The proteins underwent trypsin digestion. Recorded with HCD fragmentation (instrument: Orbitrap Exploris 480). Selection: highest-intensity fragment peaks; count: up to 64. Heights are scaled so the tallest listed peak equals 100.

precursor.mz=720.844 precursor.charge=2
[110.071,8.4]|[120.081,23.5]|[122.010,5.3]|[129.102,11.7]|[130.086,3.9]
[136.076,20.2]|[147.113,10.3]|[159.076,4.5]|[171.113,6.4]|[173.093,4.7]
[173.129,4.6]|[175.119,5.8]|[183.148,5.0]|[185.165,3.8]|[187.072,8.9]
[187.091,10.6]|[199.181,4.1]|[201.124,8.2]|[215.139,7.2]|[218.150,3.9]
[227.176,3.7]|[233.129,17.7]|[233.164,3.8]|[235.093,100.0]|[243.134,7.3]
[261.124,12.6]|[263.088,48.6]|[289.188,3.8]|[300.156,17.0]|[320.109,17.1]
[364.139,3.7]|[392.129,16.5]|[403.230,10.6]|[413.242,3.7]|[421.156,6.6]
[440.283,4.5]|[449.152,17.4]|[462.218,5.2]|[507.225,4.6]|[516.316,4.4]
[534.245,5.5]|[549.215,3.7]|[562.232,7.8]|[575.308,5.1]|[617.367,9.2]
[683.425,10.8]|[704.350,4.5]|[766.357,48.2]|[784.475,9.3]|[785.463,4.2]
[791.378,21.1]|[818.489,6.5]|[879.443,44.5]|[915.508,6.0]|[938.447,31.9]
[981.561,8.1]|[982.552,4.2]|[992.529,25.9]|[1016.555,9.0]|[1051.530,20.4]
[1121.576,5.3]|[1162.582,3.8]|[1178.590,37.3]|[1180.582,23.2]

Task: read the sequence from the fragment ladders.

The precursor at m/z 720.844, charge 2+, has a neutral mass of 1439.673 Da.

y fragments, read from the C-terminus, starting with one water and one proton (19.018):
y1 147.113: +128.095 = K
y2 218.150: +71.037 = A
y3 289.188: +71.038 = A
y4 403.230: +114.042 = N
y5 516.316: +113.086 = L/I
y6 617.367: +101.051 = T
y7 766.357: +148.990 = C(+45.99)
y8 879.443: +113.086 = L/I
y9 992.529: +113.086 = L/I
y10 1121.576: +129.047 = E
y11 1178.590: +57.014 = G
End of the y ladder to MH+: 262.09 = a gap that could be C(+45.99) + L/I, or D + F, or M + M

Take a proton (1.007) as the start and read the b series from the N-terminus:
b2 263.088: +262.081 = a gap that could be C(+45.99) + L/I, or D + F, or D + M(+15.99), or M + M
b3 320.109: +57.021 = G
b4 449.152: +129.043 = E
b5 562.232: +113.080 = L/I

Putting the steps together: [262.081 Da]GELLC[+45.9877]TLNAAK. This is not a full sequence. Mass does not tell L from I, so L stands for either.

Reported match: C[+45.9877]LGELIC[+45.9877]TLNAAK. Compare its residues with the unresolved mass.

C[+45.9877]L accounts for the 262.081 gap (calc. 262.081).
Whole peptide: calculated 1439.664 Da, measured 1439.673.

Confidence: 99%
Annotated peaks: 147.11: y1; 218.15: y2; 289.19: y3; 403.23: y4; 516.32: y5; 617.37: y6; 766.36: y7; 879.44: y8; 992.53: y9; 1121.58: y10; 1178.59: y11; 263.09: b2; 320.11: b3; 449.15: b4; 562.23: b5; 129.10: y1-H2O; 130.09: y1-NH3; 201.12: y2-NH3; 122.01: a1; 235.09: a2; 421.16: a4; 534.25: a5; 159.08: internal GE-CO; 171.11: internal LG; 187.07: internal GE; 199.18: internal LI-CO; 215.14: internal TL; 227.18: internal LI; 243.13: internal EL; 300.16: internal LGE; 364.14: internal IC[+45.9877]T; 413.24: internal LGEL
Likely also present: C[+45.9877]LELFSELAEDK, 2+, precursor 721.83. Ions: 392.13: b3; 462.22: y4; 704.35: y6; 791.38: y7; 938.45: y8; 1051.53: y9